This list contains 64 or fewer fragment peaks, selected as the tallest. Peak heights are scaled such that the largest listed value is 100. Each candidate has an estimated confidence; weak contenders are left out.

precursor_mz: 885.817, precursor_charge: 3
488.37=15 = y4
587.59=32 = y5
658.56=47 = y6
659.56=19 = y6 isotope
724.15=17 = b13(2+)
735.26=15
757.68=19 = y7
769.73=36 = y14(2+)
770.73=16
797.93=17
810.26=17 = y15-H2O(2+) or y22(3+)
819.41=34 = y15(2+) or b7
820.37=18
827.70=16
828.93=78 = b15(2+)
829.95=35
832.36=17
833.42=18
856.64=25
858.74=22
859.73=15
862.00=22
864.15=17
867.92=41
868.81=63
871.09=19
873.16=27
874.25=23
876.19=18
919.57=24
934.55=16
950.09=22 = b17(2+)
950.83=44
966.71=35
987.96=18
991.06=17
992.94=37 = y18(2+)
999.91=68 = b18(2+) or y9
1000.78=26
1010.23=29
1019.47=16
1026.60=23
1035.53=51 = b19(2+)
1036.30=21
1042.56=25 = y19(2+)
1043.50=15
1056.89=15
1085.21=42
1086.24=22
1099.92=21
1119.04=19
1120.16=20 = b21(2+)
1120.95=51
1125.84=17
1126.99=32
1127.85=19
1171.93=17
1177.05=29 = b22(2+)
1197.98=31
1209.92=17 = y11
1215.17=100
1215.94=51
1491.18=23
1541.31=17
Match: NLSEEVFSIVGRDPLIEVAVALER (99%)
Modified residues: none; Formula: C118H195N31O38; Calculated monoisotopic mass: 2654.4279 Da; Bonds covered: 11 of 23; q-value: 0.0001

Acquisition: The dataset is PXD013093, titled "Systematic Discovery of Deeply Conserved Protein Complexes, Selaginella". This sample is of Selaginella moellendorffii origin. Proteolysis: trypsin. The instrument was Orbitrap Fusion Lumos. MS2 resolution: low (0.5 m/z tolerance).